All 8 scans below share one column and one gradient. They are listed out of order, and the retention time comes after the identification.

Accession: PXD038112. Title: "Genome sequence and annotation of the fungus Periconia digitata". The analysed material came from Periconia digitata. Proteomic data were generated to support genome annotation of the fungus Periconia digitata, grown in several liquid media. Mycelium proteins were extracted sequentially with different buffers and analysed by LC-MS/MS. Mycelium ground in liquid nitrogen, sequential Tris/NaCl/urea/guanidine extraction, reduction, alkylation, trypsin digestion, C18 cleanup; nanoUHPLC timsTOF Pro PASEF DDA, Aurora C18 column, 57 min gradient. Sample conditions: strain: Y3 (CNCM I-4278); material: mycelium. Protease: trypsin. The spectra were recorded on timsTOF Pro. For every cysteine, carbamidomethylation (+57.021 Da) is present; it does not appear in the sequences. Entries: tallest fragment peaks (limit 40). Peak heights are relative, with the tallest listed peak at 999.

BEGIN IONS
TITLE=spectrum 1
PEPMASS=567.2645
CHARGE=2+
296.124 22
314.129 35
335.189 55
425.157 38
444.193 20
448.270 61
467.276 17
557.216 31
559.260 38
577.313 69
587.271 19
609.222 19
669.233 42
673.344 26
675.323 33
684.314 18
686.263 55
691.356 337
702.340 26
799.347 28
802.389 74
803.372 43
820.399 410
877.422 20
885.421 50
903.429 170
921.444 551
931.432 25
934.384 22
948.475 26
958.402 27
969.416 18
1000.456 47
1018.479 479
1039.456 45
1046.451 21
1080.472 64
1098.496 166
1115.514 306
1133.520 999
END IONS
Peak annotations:
1133.520,precursor
921.444,y8
820.399,y7
691.356,y6
903.429,y8-H2O
802.389,y7-H2O
577.313,y5
448.270,y4
335.189,y3
686.263,b6
803.372,y7-NH3
669.233,b6-NH3
425.157,b4-H2O
314.129,b3
557.216,b5
799.347,b7
673.344,y6-H2O
296.124,b3-H2O
684.314,internal PTENEL
969.416,b9-H2O
Peptide candidates: {"DPTENELTSK": 0.99}
RT (min): 12.4

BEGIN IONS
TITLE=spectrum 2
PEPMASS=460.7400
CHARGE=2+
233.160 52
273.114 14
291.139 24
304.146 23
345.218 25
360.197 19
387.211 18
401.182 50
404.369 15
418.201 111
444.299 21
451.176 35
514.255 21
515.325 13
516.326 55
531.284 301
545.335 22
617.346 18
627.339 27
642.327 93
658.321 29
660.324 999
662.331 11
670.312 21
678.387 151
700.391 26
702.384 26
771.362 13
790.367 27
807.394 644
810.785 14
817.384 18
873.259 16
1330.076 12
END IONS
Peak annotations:
660.324,y5
807.394,y6
531.284,y4
418.201,y3
642.327,y5-H2O
401.182,y3-NH3
790.367,y6-NH3
514.255,y4-NH3
273.114,y2-NH3
Peptide candidates: {"LFELQDR": 0.98}
RT (min): 23.2

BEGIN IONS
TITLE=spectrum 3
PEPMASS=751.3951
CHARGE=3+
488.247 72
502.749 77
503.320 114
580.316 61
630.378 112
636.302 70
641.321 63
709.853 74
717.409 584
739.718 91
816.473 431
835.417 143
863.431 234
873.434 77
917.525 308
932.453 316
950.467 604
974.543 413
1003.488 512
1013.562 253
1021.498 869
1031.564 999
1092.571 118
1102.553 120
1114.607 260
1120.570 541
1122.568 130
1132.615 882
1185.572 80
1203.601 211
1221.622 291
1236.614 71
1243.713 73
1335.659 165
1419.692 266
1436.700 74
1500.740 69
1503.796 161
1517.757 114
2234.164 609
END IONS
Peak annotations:
1031.564,y10
1132.615,y11
1021.498,b11
950.467,b10
717.409,y6
1120.570,b12
1003.488,b11-H2O
816.473,y7
974.543,y9
932.453,b10-H2O
917.525,y8
1221.622,b13
1419.692,b16-NH3
1114.607,y11-H2O
1013.562,y10-H2O
863.431,b9
1203.601,b13-H2O
1335.659,b15
1102.553,b12-H2O
1092.571,a12
1517.757,b17-H2O
630.378,y5
709.853,b16-H2O^2
1436.700,b16
636.302,b7
Peptide candidates: {"AGGAELHNISAVTGGTVSQEIIK": 0.99}
RT (min): 28.8

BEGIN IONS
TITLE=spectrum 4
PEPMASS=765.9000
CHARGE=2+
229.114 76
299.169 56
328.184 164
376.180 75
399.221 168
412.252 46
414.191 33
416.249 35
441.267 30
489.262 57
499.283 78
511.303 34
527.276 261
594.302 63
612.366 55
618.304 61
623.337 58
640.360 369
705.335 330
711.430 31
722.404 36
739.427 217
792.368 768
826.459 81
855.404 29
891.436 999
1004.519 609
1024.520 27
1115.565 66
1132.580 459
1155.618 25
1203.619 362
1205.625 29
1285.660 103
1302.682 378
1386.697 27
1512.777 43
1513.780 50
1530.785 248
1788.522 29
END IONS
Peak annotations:
891.436,y9
792.368,y8
1004.519,y10
1132.580,y11
1302.682,y13
640.360,b6
1203.619,y12
705.335,y7
527.276,b5
1530.785,precursor
739.427,b7
399.221,b4
328.184,b3
1285.660,y13-NH3
826.459,b8
499.283,a5
229.114,b2
376.180,y4
618.304,y6
623.337,b6-NH3
489.262,y5
299.169,internal VAQ
612.366,a6
412.252,internal IVAQ
722.404,b7-NH3
711.430,a7
1024.520,b10-H2O
1155.618,b11
Peptide candidates: {"DIVAQIVSSEIGGDK": 0.99}
RT (min): 37.7

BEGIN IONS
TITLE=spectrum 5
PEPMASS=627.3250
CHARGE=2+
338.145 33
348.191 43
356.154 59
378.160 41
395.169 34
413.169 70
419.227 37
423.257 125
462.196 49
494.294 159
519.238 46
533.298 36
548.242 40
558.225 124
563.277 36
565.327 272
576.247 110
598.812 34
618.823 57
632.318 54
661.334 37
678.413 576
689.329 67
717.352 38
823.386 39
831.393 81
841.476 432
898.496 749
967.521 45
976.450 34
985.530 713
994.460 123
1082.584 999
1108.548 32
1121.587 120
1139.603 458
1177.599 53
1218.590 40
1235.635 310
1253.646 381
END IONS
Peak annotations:
1082.584,y10
898.496,y8
985.530,y9
678.413,y6
1139.603,y11
841.476,y7
1253.646,precursor
565.327,y5
494.294,y4
423.257,y3
558.225,b7-H2O
994.460,b11
1121.587,y11-H2O
831.393,b10
356.154,b5
967.521,y9-H2O
348.191,internal YLA
419.227,internal YLAA
598.812,y12^2
395.169,b6-H2O
976.450,b11-H2O
338.145,b5-H2O
Peptide candidates: {"GGGPSGYLAAYLK": 0.99}
RT (min): 31.2

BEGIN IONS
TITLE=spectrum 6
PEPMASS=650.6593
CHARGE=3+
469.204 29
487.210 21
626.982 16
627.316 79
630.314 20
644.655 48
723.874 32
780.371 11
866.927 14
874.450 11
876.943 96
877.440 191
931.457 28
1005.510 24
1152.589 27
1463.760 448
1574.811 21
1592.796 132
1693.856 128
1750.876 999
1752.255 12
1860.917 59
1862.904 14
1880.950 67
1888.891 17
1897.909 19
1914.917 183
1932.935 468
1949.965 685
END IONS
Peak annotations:
1750.876,y16
1949.965,precursor
1463.760,y13
1592.796,y14
1693.856,y15
627.316,y11^2
1860.917,y17-H2O
644.655,precursor-H2O^3
723.874,y13-NH3^2
469.204,b5-H2O
931.457,y17-NH3^2
1152.589,y10
1005.510,y9
1574.811,y14-H2O
487.210,b5
626.982,y17^3
866.927,y16-H2O^2
780.371,y7
Peptide candidates: {"AQGTEPITFKPGMMVQSK": 0.99}
RT (min): 25.8

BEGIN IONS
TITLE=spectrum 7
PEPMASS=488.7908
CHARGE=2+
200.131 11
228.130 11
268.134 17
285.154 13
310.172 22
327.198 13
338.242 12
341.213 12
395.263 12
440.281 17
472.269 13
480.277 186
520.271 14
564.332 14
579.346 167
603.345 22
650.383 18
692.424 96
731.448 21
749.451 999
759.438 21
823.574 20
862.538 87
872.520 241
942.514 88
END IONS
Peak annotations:
749.451,y7
480.277,y4
579.346,y5
692.424,y6
862.538,y8
310.172,y2
650.383,b7-NH3
268.134,b3-NH3
285.154,b3
327.198,internal GLVG
228.130,b2
Peptide candidates: {"NLGLVGLYK": 0.99}
RT (min): 29.7

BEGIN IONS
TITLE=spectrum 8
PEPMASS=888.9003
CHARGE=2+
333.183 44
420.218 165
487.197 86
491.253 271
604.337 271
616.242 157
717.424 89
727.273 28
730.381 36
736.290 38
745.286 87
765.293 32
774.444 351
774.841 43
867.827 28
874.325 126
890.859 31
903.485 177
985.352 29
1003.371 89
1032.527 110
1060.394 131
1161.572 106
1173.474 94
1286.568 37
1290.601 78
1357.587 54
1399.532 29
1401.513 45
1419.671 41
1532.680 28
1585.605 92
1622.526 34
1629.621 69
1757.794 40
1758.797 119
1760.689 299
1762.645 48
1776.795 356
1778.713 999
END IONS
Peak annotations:
1776.795,precursor
774.444,y8
604.337,y6
491.253,y5
903.485,y9
420.218,y4
616.242,b5
1060.394,b9
874.325,b7
1032.527,y10
1161.572,y11
1173.474,b10
717.424,y7
1003.371,b8
745.286,b6
487.197,b4
1290.601,y12
1357.587,b12
333.183,y3
774.841,y14^2
1419.671,y13
1286.568,b11
985.352,b8-H2O
727.273,b6-H2O
Peptide candidates: {"DLEEEEEEGLLASTGR": 0.99}
RT (min): 31.9